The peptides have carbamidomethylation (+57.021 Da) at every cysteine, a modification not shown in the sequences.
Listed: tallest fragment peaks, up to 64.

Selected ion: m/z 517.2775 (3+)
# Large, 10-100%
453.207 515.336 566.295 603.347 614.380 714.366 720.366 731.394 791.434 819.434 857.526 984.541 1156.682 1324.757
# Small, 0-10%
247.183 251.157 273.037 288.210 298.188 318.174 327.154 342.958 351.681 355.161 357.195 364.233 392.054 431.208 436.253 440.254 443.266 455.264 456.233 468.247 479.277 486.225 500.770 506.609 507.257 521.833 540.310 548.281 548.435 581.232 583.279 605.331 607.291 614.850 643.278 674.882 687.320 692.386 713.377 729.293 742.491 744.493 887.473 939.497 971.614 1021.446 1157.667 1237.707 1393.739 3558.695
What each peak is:
y(6)	731.394
y(8)	887.473
y(9)	984.541
b(4)	453.207
b(5)	566.295
b(7)	720.366
b(8)	819.434
y(6)-H2O	713.377
y(6)-NH3	714.366
y(6)-H2O^2	357.195
y(10)-H2O^2	540.310
b(5)-H2O	548.281
b(7)-H2O^2	351.681
a(8)	791.434
internal-IHL	364.233
Sequences that fit:
- SDIHLPGVQEDLVK [strong, 90%]
Molecular formula: C68H112N18O23; Monoisotopic mass: 1548.8148 Da; Matched intensity: 37%; Bonds covered: 5 of 13; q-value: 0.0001; Measured neutral mass: 1548.811 Da

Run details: Taxon: Flavobacterium johnsoniae. The proteins were cleaved with trypsin. Mass spectrometer: timsTOF Pro.